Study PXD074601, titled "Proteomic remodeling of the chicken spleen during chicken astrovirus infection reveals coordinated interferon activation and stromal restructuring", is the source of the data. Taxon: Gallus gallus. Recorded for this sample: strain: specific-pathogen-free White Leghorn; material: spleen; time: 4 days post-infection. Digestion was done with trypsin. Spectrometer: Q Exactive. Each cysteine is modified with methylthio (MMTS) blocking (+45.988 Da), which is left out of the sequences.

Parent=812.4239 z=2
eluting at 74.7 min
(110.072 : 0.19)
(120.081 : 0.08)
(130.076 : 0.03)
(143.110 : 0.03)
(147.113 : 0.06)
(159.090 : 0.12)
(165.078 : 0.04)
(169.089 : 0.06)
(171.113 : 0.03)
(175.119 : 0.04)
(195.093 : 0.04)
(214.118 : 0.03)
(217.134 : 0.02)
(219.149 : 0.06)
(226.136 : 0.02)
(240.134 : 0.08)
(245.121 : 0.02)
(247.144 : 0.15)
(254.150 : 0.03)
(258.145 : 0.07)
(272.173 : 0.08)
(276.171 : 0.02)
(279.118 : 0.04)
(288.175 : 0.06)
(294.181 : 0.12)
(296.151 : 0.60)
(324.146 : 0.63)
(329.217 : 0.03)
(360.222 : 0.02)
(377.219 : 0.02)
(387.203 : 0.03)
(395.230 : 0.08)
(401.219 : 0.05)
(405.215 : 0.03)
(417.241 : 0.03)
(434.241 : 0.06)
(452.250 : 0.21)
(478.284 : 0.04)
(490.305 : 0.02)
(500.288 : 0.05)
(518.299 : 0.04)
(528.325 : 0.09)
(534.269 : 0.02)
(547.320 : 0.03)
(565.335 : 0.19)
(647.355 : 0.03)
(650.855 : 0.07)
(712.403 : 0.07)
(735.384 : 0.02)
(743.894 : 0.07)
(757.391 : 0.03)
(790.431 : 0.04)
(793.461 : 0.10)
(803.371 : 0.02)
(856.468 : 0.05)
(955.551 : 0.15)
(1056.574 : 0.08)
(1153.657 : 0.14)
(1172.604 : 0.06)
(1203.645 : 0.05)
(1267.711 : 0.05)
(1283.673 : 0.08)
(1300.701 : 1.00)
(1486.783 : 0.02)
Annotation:
imm(H)	110.07
imm(F)	120.08
y1	147.11
imm(W)	159.09
internal VN	214.12
a2	296.15
b2	324.15
y5	528.33
y12^2	650.86
y13-NH3^2	735.38
y13^2	743.89
y7	757.39
y8	856.47
y10	1056.57
y11	1203.65
y12-NH3	1283.67
y12	1300.70
y13	1486.78
ID: HWPFTVVNDAGRPK - 0.99
Modified residues: none
Elemental formula: C75H110N22O19
Explained intensity: 55%
Bond coverage: 8 of 13
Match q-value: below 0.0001
Protein's organism: Gallus gallus
Measured neutral mass: 1622.833 Da
Order not fixed by the main ion series: T5-V6, N8-D9, A10-P13